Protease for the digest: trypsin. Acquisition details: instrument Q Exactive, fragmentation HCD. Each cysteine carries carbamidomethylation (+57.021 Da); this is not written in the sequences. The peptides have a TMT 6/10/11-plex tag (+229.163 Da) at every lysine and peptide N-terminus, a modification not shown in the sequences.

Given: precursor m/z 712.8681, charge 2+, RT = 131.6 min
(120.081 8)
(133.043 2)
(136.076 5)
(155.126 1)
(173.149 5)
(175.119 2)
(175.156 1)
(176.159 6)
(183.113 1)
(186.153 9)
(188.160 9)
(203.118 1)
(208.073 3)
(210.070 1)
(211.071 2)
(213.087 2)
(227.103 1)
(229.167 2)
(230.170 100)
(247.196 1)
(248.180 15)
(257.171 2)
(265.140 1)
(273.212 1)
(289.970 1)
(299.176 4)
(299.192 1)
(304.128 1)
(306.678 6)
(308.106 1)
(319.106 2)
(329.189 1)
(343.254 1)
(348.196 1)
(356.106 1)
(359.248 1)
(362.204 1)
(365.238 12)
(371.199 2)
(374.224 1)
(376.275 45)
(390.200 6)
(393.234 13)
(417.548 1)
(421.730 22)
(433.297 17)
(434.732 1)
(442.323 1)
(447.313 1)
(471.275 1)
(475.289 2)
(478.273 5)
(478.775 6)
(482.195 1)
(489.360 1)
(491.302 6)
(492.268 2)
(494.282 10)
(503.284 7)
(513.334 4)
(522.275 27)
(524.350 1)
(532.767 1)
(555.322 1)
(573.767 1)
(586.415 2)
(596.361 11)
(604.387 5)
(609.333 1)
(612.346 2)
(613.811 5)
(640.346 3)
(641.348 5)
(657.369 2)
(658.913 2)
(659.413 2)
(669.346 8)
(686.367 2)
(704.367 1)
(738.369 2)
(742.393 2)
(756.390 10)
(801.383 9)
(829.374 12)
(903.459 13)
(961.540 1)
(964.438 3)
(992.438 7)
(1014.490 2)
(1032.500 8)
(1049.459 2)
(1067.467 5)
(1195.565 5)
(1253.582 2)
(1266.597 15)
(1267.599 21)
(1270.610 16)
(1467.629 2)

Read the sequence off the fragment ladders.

The 2+ precursor ion, m/z 712.8681, has neutral mass 1423.722 Da.

Beginning at water plus a proton (19.018), read the y ions from the C-terminus:
y1 376.275: +357.257 = K(+229.16)
y2 433.297: +57.022 = G
y3 596.361: +163.064 = Y
y4 756.390: +160.029 = C(+57.02)
y5 903.459: +147.069 = F
y6 1032.500: +129.041 = E
Subtract the last y ion from the whole peptide (MH+): 392.23 = Y with the terminal +229.16

b ions read from the N-terminal end; the starting point is a proton (1.007):
b1 393.234: +392.227 = Y with the terminal +229.16
b2 522.275: +129.041 = E
b3 669.346: +147.071 = F
b4 829.374: +160.028 = C(+57.02)
b5 992.438: +163.064 = Y
b6 1049.459: +57.021 = G
End of the b ladder to MH+ - H2O: 357.26 = K(+229.16)

The matched peptide reads YEFCYGK and has a calculated mass of 1423.721 Da.

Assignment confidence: 99%
Assignments:
imm(F): 120.081
imm(C(cam)): 133.043
imm(Y): 136.076
cleaved tag: 230.170
y1-NH3: 359.248
a1: 365.238
y1: 376.275
b1: 393.234
y2: 433.297
a2: 494.282
b2: 522.275
y3: 596.361
a3: 641.348
b3: 669.346
y4: 756.390
a4: 801.383
b4: 829.374
y5: 903.459
a5: 964.438
b5: 992.438
y6-H2O: 1014.490
y6: 1032.500
b6: 1049.459